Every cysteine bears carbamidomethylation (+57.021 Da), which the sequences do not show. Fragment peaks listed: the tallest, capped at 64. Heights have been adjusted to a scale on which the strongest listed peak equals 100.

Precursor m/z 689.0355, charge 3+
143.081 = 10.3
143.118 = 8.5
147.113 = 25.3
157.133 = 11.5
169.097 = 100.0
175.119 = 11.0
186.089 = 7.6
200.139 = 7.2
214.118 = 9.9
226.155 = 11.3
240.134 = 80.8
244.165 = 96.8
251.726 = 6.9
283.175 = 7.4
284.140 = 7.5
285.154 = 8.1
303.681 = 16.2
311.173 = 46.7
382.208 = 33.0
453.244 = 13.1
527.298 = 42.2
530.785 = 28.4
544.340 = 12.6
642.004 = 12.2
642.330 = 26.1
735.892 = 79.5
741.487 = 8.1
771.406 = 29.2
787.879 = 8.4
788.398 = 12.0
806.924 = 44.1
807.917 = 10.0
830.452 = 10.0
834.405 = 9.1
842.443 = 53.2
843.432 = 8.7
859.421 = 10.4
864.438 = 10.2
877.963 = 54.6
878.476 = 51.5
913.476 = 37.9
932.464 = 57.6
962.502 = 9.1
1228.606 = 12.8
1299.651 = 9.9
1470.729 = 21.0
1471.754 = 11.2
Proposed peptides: {"AAPAAAAAPAGGGELNLLPWPK, carrying a sodium ion in place of a proton (+21.982 Da) at an undetermined site": "tentative"}
Fragment assignments: b2 = 143.081; y1 = 147.113; int AP = 169.097; int AAA = 214.118; y2-18 = 226.155; b3 = 240.134; y2 = 244.165; a4 = 283.175; int PW = 284.140; int AAAA = 285.154; b4 = 311.173; b5 = 382.208; b6 = 453.244; y4 = 527.298; y14^2 = 735.892; y15^2 = 771.406; y16^2 = 806.924; y17^2 = 842.443; y18^2 = 877.963; y19^2 = 913.476

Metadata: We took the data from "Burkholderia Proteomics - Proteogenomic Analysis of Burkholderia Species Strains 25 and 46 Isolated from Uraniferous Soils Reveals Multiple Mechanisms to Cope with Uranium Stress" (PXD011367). Source species: Burkholderia sp. H5.7(2011). Sample details: strain: SRS-46; genome: SAMN08567954; material: cells; treatment: uranyl nitrate; dose: 1000 µM uranium; time: 1 day; medium: 4 M medium with 0.04% yeast extract. Peptides were produced with trypsin as the protease. MS used: Q Exactive.